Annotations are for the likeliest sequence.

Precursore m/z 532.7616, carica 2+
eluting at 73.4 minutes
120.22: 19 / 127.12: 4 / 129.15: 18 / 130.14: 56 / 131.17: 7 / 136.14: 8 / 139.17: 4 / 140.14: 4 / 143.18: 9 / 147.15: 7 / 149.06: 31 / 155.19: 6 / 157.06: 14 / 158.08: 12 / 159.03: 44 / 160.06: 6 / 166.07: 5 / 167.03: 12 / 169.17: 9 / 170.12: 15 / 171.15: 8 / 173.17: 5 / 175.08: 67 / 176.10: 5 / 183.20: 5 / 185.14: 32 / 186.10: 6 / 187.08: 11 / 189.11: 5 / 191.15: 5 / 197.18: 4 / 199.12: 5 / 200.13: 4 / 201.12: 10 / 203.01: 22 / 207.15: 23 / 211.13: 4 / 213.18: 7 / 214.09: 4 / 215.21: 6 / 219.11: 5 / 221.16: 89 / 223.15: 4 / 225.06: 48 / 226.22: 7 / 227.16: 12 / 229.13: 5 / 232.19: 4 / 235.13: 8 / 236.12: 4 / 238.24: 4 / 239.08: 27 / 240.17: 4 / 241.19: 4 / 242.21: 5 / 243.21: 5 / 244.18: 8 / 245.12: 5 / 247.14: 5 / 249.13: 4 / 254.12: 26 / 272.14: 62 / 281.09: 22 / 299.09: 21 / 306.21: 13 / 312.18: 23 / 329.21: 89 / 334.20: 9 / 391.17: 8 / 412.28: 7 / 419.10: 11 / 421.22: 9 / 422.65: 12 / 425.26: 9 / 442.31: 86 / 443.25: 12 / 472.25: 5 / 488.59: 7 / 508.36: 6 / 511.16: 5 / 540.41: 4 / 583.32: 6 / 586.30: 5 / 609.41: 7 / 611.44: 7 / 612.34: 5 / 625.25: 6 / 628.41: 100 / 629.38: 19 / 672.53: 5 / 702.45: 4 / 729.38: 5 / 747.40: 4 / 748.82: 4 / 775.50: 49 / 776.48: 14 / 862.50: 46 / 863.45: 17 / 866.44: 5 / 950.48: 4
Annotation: 329.21: y3, 442.31: y4, 628.41: y5, 775.50: y6, 862.50: y7, 203.01: b2, 157.06: y1-H2O, 254.12: y2-H2O, 312.18: y3-NH3, 425.26: y4-NH3, 185.14: b2-H2O, 419.10: b4-H2O, 175.08: a2 or y1, 272.14: y2 or b3-H2O, 120.22: imm(F), 159.03: imm(W), 443.25: y4 M+1, 629.38: y5 M+1, 776.48: y6 M+1, 863.45: y7 M+1
Candidate: DSSFWIGPR
Assignment confidence: secure
Other possibilities: none found
Mods: none
Molecular formula: C49H69N13O14
Share of listed intensity explained: 49%
Bond coverage: 5 of 8
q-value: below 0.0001

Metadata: This one is from Mycolicibacterium smegmatis. Protease used: trypsin. Instrument used: Orbitrap Fusion. Fragment tolerance: 0.5 m/z.